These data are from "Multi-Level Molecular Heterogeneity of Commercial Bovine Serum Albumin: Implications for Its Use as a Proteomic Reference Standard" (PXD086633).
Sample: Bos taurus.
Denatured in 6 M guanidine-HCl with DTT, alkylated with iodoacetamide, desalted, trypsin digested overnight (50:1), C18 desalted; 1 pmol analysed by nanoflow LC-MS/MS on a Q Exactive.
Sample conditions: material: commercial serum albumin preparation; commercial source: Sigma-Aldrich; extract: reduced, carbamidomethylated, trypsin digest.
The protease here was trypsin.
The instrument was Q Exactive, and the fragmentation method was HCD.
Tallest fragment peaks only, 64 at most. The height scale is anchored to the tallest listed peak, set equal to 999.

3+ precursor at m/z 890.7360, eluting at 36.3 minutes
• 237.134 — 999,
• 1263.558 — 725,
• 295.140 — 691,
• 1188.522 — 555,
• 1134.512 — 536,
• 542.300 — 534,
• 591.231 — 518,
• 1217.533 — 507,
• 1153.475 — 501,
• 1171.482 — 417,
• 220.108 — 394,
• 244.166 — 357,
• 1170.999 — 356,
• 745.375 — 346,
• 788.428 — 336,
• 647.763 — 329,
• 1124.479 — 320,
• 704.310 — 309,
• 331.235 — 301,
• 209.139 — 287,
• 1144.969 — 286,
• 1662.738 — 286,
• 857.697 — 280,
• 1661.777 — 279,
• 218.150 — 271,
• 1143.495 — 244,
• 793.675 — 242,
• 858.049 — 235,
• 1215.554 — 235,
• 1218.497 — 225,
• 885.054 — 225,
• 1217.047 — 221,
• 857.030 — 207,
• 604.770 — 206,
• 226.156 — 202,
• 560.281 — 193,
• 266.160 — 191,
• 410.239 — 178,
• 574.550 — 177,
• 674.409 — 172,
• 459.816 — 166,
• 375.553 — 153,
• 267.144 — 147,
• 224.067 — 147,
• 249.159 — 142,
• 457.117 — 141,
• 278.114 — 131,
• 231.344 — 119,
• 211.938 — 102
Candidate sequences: {"VHK[Carboxymethyl]EC[Carbamidomethyl]C[Carbamidomethyl]HGDLLEC[Carbamidomethyl]ADDRADLAK": "long shot"}
Interpreted peaks: 218.150 (y2), 331.235 (y3), 788.428 (y7), 1134.512 (y10), 1263.558 (y11), 745.375 (y13++), 1661.777 (y15), 1124.479 (y19++), 1217.533 (y20++), 237.134 (b2), 591.231 (b9++), 647.763 (b10++), 704.310 (b11++), 1218.497 (b20-NH3++), 209.139 (a2), 885.054 (prec-NH3+++)